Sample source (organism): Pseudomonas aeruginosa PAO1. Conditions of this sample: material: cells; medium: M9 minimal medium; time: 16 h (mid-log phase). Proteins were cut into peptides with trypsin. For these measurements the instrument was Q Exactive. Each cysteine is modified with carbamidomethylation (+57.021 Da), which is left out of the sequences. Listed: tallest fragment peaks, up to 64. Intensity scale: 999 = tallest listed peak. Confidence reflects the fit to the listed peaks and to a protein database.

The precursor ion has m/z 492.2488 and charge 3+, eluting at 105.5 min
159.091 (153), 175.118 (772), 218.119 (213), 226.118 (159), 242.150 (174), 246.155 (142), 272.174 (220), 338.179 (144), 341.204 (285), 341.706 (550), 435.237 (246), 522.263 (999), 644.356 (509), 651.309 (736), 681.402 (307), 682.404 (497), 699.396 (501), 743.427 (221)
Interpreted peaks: y4 522.263 | y1 175.118 | y5 651.309 | y3 435.237 | y3^2 218.119 | y2 338.179
Leading candidate: TNKYGFLESPYR (confidence 0.90)
Chemical formula: C68H99N17O20
Calculated monoisotopic mass: 1473.7252 Da
Intensity explained: 46%
Cleavages seen: 5 of 11
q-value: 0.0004
From protein: DNA-directed RNA polymerase subunit beta (rpoB, Q51561)
Measured neutral mass: 1473.725 Da
Stretches of unproven order: T1-L7